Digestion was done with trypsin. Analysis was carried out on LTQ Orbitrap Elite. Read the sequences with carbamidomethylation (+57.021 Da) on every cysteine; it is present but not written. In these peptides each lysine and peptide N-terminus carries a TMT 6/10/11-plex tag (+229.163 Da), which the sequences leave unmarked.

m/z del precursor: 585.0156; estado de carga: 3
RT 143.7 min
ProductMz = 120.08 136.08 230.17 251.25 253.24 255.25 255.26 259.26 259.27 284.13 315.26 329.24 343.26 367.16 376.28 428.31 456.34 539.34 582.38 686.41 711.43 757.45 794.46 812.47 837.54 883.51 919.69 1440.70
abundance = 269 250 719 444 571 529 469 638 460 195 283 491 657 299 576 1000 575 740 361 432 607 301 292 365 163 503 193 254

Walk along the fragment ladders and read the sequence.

The uncharged mass of the precursor at m/z 585.0156 (3+) is 1752.025 Da.

y ladder, read from the C-terminal end, beginning with water plus a proton (19.018):
y1 376.28: +357.26 = K(+229.16)
y2 539.34: +163.06 = Y
y3 686.41: +147.07 = F
y4 757.45: +71.04 = A
The whole peptide (MH+) lies 995.58 above the last y ion, matching an unresolved gap

Here is the b series, read from the N-terminus and starting from a proton (1.007):
b1 329.24: +328.23 = V with the terminal +229.16
b2 428.31: +99.07 = V
b4 582.38: +154.07 = tentatively G + P, order unknown
b5 711.43: +129.05 = E
b6 812.47: +101.04 = T
b7 883.51: +71.04 = A

The complement of y 757.45 lies 113.08 from b 883.51: L/I

So far the sequence reads VV<gap 154.07>ETALAFYK, with masses in place of the unread parts. I and L are not distinguished.

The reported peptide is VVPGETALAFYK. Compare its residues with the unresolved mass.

154.07 Da is PG, whose residues add up to 154.074.
Whole peptide: calculated 1752.023 Da, measured 1752.025.

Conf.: 99%
Ion assignments:
376.28	y1
539.34	y2
686.41	y3
757.45	y4
329.24	b1
428.31	b2
582.38	b4
711.43	b5
812.47	b6
883.51	b7
794.46	b6-H2O
284.13	int(PGE)
120.08	F immonium
136.08	Y immonium
230.17	whole tag